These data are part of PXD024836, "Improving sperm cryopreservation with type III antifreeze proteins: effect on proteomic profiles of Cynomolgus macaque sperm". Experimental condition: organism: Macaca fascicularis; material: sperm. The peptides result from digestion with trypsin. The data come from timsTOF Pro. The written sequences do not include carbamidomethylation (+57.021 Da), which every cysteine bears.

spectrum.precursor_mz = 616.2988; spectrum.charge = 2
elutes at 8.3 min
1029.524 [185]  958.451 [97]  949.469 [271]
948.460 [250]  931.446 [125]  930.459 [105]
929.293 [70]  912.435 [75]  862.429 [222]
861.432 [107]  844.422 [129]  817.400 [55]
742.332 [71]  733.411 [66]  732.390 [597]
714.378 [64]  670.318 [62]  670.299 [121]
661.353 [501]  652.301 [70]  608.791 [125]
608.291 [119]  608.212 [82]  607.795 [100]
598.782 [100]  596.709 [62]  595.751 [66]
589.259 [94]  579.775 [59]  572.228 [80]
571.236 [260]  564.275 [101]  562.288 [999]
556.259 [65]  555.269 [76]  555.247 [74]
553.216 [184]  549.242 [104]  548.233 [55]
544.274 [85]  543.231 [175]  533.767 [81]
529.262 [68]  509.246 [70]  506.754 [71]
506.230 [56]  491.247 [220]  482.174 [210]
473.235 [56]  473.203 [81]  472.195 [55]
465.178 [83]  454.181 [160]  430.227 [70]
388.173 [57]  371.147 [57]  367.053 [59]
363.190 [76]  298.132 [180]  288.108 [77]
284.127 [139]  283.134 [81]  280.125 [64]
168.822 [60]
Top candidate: SN[-17.0265]VSEAVAQSTR
Probability correct: 40%
Observed mass: 1230.583 Da
Labelled peaks: 363.190 is y3; 491.247 is y4; 562.288 is y5; 661.353 is y6; 732.390 is y7; 861.432 is y8; 948.460 is y9; 284.127 is b3; 371.147 is b4; 571.236 is b6; 670.299 is b7; 473.235 is y4-H2O; 544.274 is y5-H2O; 714.378 is y7-H2O; 844.422 is y8-NH3; 930.459 is y9-H2O; 931.446 is y9-NH3; 1029.524 is y10-H2O; 564.275 is y11-NH3^2; 482.174 is b5-H2O; 553.216 is b6-H2O; 543.231 is a6; 949.469 is y9 isotope